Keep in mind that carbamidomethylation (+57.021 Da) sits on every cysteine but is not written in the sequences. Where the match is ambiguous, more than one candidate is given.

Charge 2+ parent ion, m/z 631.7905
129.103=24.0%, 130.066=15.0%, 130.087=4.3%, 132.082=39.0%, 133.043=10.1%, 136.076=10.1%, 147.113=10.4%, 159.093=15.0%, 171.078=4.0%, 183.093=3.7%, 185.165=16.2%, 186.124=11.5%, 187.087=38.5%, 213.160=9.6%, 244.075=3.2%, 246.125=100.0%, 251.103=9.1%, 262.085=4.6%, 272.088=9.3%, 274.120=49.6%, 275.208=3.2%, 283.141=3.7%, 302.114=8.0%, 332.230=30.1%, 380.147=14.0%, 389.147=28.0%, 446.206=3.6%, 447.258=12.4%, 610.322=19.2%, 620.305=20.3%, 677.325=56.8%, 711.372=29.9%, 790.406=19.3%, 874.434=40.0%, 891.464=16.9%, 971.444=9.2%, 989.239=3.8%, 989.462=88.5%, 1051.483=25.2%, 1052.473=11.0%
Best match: SWDYTYDGKK (99%)
Modifications: none; Elemental formula: C58H79N13O19; Monoisotopic mass: 1261.5615 Da; Precursor mass error: +3.9 ppm; Bond coverage: 8 of 9; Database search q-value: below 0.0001; Residues whose order the peaks leave open: S1-W2
Peak annotations:
129.103=24.0% [y1-H2O], 130.066=15.0% [none], 130.087=4.3% [y1-NH3], 132.082=39.0% [none], 133.043=10.1% [none], 136.076=10.1% [Y immonium], 147.113=10.4% [y1], 159.093=15.0% [W immonium], 171.078=4.0% [none], 183.093=3.7% [none], 185.165=16.2% [none], 186.124=11.5% [GK internal], 187.087=38.5% [none], 213.160=9.6% [none], 244.075=3.2% [none], 246.125=100.0% [a2], 251.103=9.1% [none], 262.085=4.6% [none], 272.088=9.3% [none], 274.120=49.6% [b2], 275.208=3.2% [y2], 283.141=3.7% [none], 302.114=8.0% [WD internal], 332.230=30.1% [y3], 380.147=14.0% [DYT internal], 389.147=28.0% [b3], 446.206=3.6% [none], 447.258=12.4% [y4], 610.322=19.2% [y5], 620.305=20.3% [none], 677.325=56.8% [none], 711.372=29.9% [y6], 790.406=19.3% [none], 874.434=40.0% [y7], 891.464=16.9% [none], 971.444=9.2% [y8-H2O], 989.239=3.8% [none], 989.462=88.5% [y8], 1051.483=25.2% [none], 1052.473=11.0% [none]

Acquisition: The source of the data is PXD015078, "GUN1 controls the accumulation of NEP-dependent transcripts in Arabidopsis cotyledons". Sample source (organism): Arabidopsis thaliana. The sample: strain: Col-0; genotype: wild type; material: seedlings (cotyledons); treatment: none (no lincomycin); time: 6 days after sowing; extract: soluble protein fraction. Cleavage enzyme: trypsin. The instrument used was Q Exactive.